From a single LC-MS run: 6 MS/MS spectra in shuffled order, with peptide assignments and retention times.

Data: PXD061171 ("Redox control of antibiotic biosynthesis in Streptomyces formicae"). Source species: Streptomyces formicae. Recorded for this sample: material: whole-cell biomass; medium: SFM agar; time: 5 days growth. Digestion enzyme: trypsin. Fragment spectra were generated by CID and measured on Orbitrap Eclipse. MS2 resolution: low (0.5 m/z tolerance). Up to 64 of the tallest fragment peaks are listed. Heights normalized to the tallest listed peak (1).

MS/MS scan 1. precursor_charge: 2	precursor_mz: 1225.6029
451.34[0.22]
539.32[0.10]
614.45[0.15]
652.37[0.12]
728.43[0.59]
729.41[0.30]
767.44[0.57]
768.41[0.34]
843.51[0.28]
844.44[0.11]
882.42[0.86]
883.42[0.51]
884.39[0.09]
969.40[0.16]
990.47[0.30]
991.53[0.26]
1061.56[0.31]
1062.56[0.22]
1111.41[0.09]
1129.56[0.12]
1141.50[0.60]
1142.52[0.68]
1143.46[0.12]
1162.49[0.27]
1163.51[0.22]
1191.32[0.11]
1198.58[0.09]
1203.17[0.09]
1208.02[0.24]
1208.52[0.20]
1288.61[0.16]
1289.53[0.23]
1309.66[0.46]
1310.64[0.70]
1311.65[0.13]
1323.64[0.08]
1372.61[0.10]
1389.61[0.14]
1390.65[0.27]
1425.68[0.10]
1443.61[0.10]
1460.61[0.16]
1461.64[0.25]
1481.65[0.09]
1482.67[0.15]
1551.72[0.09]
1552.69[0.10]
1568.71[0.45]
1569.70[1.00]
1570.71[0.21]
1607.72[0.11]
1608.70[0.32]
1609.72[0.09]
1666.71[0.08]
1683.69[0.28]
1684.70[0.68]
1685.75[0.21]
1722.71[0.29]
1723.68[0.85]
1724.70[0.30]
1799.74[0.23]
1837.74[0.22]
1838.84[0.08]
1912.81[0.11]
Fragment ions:
- y1 +K[+304.2071], 451.34
- y2 +Y, 614.45
- y3 +N, 728.43
- y4 +D, 843.51
- y5 +F, 990.47
- y6 +A, 1061.56
- y7 +T, 1162.49
- y8 +F, 1309.66
- y10 +GD, 1481.65
- y11 +S, 1568.71
- y12 +D, 1683.69
- b2 +[+304.2071]-SF, 539.32
- b3 +L, 652.37
- b4 +D, 767.44
- b5 +D, 882.42
- b6 +S, 969.40
- b8 +GD, 1141.50
- b9 +F, 1288.61
- b10 +T, 1389.61
- b11 +A, 1460.61
- b12 +F, 1607.72
- b13 +D, 1722.71
- y11-NH3, 1551.72
- y12-NH3, 1666.71
- y3 isotope, 729.41
- b4 isotope, 768.41
- y4 isotope, 844.44
- b5 isotope, 883.42
- y6 isotope, 1062.56
- y7 isotope, 1163.51
- y11-NH3 isotope, 1552.69
Leading candidate: [+304.2071]-SFLDDSGDFTAFDNYK[+304.2071]
Estimated confidence: almost certain
Recorded at 90.9 min

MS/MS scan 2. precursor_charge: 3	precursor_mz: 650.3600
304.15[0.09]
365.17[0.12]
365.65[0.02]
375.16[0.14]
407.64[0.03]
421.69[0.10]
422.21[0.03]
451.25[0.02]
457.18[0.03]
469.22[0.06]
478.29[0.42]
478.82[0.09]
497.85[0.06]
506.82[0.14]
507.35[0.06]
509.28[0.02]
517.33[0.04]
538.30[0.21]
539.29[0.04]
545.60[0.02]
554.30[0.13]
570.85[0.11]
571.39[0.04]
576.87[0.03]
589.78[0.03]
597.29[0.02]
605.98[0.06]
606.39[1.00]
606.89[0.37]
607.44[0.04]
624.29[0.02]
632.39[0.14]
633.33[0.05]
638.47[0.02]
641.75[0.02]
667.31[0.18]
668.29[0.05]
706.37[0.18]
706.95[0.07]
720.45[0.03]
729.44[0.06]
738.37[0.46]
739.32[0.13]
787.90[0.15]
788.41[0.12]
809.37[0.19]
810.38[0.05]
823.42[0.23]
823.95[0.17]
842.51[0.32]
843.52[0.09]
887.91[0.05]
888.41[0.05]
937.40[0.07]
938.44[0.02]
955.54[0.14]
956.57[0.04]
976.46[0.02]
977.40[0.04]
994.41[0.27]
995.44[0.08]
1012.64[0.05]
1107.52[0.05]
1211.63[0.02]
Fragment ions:
- y2 +ER, 304.15
- y3 +A, 375.16
- y4 +Y, 538.30
- y5 +E, 667.31
- y6 +A, 738.37
- y7 +A, 809.37
- y8 +Q, 937.40
- y8²⁺, 469.22
- y9 +G, 994.41
- y10 +L, 1107.52
- y10²⁺, 554.30
- b2 +[+304.2071]-LV, 517.33
- b3 +D, 632.39
- b4 +P, 729.44
- b5 +L, 842.51
- b6 +L, 955.54
- b6²⁺, 478.29
- b7 +G, 1012.64
- b7²⁺, 506.82
- b8²⁺ +Q, 570.85
- b9 +A, 1211.63
- b9²⁺, 606.39
- b11²⁺ +AE, 706.37
- b12²⁺ +Y, 787.90
- b13²⁺ +A, 823.42
- b14²⁺ +E, 887.91
- y9-H2O, 976.46
- y9-NH3, 977.40
- y4 isotope, 539.29
- b3 isotope, 633.33
- y5 isotope, 668.29
- y6 isotope, 739.32
- y7 isotope, 810.38
- b5 isotope, 843.52
- y8 isotope, 938.44
- b6 isotope, 956.57
- y9 isotope, 995.44
Leading candidate: [+304.2071]-LVDPLLGQAAEYAER
Estimated confidence: almost certain
Recorded at 89.0 min

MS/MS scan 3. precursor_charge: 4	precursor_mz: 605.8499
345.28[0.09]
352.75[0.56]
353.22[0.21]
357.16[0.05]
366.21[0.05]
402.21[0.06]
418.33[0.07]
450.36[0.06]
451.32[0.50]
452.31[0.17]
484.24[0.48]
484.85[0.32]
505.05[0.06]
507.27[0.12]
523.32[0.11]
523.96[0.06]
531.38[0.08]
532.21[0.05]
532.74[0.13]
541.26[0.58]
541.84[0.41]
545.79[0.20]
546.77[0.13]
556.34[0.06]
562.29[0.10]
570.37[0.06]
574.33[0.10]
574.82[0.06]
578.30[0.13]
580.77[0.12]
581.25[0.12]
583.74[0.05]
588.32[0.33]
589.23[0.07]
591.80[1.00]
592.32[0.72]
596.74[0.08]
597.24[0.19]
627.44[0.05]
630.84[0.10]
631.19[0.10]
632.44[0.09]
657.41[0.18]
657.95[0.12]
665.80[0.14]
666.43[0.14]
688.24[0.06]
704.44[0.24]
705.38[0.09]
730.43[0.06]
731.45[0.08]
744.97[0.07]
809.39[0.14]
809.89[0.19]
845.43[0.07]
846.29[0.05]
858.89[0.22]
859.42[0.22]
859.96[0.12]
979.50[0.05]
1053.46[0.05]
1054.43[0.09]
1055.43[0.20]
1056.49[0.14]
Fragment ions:
- y1 +K[+304.2071], 451.32
- y4 +PGV, 704.44
- y4²⁺, 352.75
- y7²⁺ +LEV, 523.32
- y8²⁺ +D, 581.25
- y10²⁺ +GL, 665.80
- y11²⁺ +E, 730.43
- y13²⁺ +DD, 845.43
- b1 +[+304.2071]-I, 418.33
- b2 +L, 531.38
- b4 +TV, 731.45
- b8²⁺, 574.33
- b9²⁺ +L, 630.84
- b11²⁺ +DL, 744.97
- b12²⁺ +E, 809.89
- b13²⁺ +V, 859.42
- y1 isotope, 452.31
- y4 isotope, 705.38
Leading candidate: [+304.2071]-ILTVDDEGLDLEVPGVK[+304.2071]
Estimated confidence: almost certain
Recorded at 95.8 min

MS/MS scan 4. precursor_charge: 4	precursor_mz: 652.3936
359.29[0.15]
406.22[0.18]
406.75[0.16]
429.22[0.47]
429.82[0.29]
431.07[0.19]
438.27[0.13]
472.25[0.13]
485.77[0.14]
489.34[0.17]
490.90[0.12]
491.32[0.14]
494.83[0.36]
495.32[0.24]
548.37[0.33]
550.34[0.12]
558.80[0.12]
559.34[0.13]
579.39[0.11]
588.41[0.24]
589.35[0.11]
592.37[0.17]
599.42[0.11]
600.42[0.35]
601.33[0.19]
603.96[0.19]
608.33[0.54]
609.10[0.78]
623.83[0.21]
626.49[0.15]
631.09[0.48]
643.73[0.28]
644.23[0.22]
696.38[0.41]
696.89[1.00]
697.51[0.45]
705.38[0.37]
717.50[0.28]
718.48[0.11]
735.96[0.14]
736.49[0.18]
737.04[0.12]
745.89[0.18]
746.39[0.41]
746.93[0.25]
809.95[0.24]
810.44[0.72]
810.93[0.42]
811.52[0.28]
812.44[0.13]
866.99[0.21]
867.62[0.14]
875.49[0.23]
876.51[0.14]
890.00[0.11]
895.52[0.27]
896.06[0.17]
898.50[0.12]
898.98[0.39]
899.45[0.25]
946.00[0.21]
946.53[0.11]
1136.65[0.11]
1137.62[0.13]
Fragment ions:
- y3 +IAR, 359.29
- y4 +L, 472.25
- y10, 1136.65
- y12²⁺ +VR, 696.89
- y13²⁺ +V, 746.39
- y14²⁺ +Q, 810.44
- y15²⁺ +L, 866.99
- y16²⁺ +G, 895.52
- y17³⁺ +T, 631.09
- b2 +[+304.2071]-LA, 489.34
- b3 +V, 588.41
- b4 +E, 717.50
- b6 +TG, 875.49
- b11²⁺, 735.96
- b14²⁺ +PDL, 898.98
- b3 isotope, 589.35
- b4 isotope, 718.48
- b6 isotope, 876.51
Leading candidate: [+304.2071]-LAVETGLQVVRPDLPLELIAR
Estimated confidence: almost certain
Recorded at 100.8 min

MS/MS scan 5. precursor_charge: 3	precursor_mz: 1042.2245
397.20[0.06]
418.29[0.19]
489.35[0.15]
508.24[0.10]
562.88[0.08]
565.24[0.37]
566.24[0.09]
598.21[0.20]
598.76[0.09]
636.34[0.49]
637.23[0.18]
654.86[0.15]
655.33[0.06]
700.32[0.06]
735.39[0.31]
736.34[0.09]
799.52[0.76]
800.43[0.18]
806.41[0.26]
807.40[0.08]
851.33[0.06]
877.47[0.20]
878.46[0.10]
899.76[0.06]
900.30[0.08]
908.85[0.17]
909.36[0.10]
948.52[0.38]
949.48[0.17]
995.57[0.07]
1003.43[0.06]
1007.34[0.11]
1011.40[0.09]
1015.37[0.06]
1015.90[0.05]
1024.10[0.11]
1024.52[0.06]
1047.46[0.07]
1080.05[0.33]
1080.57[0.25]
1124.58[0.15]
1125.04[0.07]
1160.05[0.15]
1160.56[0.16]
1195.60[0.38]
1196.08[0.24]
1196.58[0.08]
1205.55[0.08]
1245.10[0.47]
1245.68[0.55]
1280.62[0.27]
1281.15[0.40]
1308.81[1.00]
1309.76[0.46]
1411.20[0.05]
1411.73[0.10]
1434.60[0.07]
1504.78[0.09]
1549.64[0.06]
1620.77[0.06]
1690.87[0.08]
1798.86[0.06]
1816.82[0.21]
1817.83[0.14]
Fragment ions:
- y4, 508.24
- y5 +G, 565.24
- y6 +A, 636.34
- y7 +V, 735.39
- y8 +A, 806.41
- y9 +A, 877.47
- y10 +A, 948.52
- y11 +V, 1047.46
- y13 +GT, 1205.55
- y16 +GGD, 1434.60
- y17 +D, 1549.64
- y18 +A, 1620.77
- y20 +PV, 1816.82
- y20²⁺, 908.85
- b1 +[+304.2071]-I, 418.29
- b2 +A, 489.35
- b4 +PN, 700.32
- b5 +V, 799.52
- b7 +PV, 995.57
- b8²⁺ +E, 562.88
- b10 +AL, 1308.81
- b10²⁺, 654.86
- b12 +PV, 1504.78
- b14 +AD, 1690.87
- b22²⁺, 1160.56
- b23²⁺ +A, 1196.08
- b24²⁺ +V, 1245.68
- b25²⁺ +A, 1281.15
- b28²⁺ +GGF, 1411.73
- y19-H2O²⁺, 851.33
- y20-H2O, 1798.86
- b20-H2O²⁺, 1080.05
- b8 or b21²⁺, 1124.58
- y5 isotope, 566.24
- y6 isotope, 637.23
- y7 isotope, 736.34
- b5 isotope, 800.43
- y8 isotope, 807.40
- y9 isotope, 878.46
- y10 isotope, 949.48
- b10 isotope, 1309.76
- y20 isotope, 1817.83
Leading candidate: [+304.2071]-IAPNVPVEALPVADGGDGTVAAAVAGGFER
Estimated confidence: almost certain
Recorded at 93.5 min

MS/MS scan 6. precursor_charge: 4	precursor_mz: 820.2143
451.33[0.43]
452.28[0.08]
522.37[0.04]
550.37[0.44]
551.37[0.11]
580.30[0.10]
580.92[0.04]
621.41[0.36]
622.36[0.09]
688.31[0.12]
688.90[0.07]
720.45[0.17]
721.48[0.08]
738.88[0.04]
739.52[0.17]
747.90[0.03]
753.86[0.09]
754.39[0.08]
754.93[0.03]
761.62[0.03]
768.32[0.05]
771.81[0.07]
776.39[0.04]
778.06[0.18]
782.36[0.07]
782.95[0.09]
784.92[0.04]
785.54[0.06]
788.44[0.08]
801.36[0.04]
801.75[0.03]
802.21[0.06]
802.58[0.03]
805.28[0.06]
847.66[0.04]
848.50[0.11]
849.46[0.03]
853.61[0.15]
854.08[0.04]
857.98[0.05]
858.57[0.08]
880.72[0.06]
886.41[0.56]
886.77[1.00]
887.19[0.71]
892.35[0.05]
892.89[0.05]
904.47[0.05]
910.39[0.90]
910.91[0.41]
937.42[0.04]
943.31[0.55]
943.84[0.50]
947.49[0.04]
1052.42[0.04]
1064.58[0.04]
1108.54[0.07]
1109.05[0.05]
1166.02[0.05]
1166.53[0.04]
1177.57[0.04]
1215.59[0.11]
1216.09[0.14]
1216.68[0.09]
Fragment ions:
- y1 +K[+304.2071], 451.33
- y2 +V, 550.37
- y3 +A, 621.41
- y4 +V, 720.45
- y5 +Q, 848.50
- y10²⁺, 857.98
- y11²⁺ +G, 886.77
- y12²⁺ +L, 943.31
- y16³⁺, 778.06
- b6, 947.49
- b8 +TE, 1177.57
- b11²⁺ +SEL, 753.86
- b12²⁺ +G, 782.36
- b15²⁺ +GYK[+304.2071], 1108.54
- b17²⁺ +DV, 1216.09
- y1 isotope, 452.28
- y2 isotope, 551.37
- y3 isotope, 622.36
- y4 isotope, 721.48
- y5 isotope, 849.46
Leading candidate: [+304.2071]-TEIIDATESELGGYK[+304.2071]DVQVAVK[+304.2071]
Estimated confidence: almost certain
Recorded at 87.6 min